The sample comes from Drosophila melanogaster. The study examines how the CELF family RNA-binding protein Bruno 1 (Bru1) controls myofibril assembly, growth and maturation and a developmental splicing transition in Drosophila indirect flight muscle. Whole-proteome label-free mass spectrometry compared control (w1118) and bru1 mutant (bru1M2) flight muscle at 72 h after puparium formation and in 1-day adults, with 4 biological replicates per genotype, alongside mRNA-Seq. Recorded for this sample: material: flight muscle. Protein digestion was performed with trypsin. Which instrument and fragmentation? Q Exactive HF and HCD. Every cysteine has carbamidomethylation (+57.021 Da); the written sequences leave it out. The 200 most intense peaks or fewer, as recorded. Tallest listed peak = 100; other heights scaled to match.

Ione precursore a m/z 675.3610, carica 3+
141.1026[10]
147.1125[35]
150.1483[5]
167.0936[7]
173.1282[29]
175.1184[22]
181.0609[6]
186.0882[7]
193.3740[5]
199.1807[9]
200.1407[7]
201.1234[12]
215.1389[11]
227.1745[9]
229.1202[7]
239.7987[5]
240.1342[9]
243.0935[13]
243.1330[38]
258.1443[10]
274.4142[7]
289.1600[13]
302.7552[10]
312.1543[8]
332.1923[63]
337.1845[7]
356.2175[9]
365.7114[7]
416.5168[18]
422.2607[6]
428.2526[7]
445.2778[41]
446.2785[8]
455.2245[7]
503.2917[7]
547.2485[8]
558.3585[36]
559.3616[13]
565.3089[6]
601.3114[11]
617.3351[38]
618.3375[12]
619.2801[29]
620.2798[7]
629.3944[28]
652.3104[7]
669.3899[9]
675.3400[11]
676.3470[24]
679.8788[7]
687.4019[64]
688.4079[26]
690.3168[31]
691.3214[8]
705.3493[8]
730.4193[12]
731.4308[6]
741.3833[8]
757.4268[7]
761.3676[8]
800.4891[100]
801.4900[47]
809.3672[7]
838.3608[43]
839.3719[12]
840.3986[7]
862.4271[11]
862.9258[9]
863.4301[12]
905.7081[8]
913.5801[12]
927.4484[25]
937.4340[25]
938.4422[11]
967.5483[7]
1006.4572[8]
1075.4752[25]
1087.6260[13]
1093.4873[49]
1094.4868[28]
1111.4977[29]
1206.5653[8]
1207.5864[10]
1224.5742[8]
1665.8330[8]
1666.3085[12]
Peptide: GAGSIEHADVSSILEILGQK (very high)
Backbone bonds with an ion: 11 of 19; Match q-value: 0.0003; Observed mass: 2023.061 Da; Specificity: one end was not made by the enzyme
Peak labels: [(147.1125, "y1"), (332.1923, "y3"), (445.2778, "y4"), (558.3585, "y5"), (687.4019, "y6"), (800.4891, "y7"), (913.5801, "y8"), (1087.6260, "y10"), (186.0882, "b3"), (652.3104, "b7"), (838.3608, "b9"), (937.4340, "b10"), (1111.4977, "b12"), (1224.5742, "b13"), (258.1443, "y2-NH3"), (428.2526, "y4-NH3"), (669.3899, "y6-H2O"), (1006.4572, "b11-H2O"), (1093.4873, "b12-H2O"), (547.2485, "b12-H2O²⁺"), (1206.5653, "b13-H2O"), (173.1282, "internal SI-CO"), (199.1807, "internal IL-CO"), (201.1234, "internal SI"), (215.1389, "internal IE-CO"), (227.1745, "internal IL"), (243.1330, "internal IE"), (356.2175, "internal ILE"), (446.2785, "y4 13C"), (559.3616, "y5 13C"), (688.4079, "y6 13C"), (801.4900, "y7 13C"), (938.4422, "b10 13C"), (1094.4868, "b12-H2O 13C")]